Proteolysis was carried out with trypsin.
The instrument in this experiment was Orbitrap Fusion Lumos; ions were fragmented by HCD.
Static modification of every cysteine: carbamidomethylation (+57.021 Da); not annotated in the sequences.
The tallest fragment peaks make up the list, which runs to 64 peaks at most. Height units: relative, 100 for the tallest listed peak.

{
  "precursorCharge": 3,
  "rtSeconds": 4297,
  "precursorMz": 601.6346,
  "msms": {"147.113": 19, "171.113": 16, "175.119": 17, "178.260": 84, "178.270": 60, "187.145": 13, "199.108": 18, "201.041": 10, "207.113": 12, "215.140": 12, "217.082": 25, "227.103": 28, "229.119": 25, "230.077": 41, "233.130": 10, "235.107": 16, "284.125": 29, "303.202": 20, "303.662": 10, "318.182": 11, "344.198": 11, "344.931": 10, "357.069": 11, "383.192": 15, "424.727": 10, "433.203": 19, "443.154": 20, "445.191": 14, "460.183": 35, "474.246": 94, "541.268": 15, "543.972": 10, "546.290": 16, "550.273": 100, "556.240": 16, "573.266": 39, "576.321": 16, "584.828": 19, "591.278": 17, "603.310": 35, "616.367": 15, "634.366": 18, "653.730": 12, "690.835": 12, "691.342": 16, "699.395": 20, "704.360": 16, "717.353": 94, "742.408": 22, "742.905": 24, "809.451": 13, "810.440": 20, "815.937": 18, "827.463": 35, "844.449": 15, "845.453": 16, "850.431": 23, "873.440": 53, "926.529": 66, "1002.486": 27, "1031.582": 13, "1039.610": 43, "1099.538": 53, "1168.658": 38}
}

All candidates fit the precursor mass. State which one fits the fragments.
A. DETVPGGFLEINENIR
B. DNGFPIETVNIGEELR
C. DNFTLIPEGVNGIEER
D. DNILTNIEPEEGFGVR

Which one? C, DNFTLIPEGVNGIEER. Ion types: b and y; matched: 3 for A, 5 for B, 12 for C and 3 for D.

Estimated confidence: 99%
Interpreted peaks: y1 = 175.119 | b2 = 230.077 | int(PEG) = 284.125 | int(PEGV) = 383.192 | y3 = 433.203 | b4-H2O = 460.183 | y10-H2O++ = 541.268 | y4 = 546.290 | y10++ = 550.273 | b5-H2O = 573.266 | b5 = 591.278 | y5 = 603.310 | b6 = 704.360 | y6 = 717.353 | y8 = 873.440 | y9 = 1002.486 | y10 = 1099.538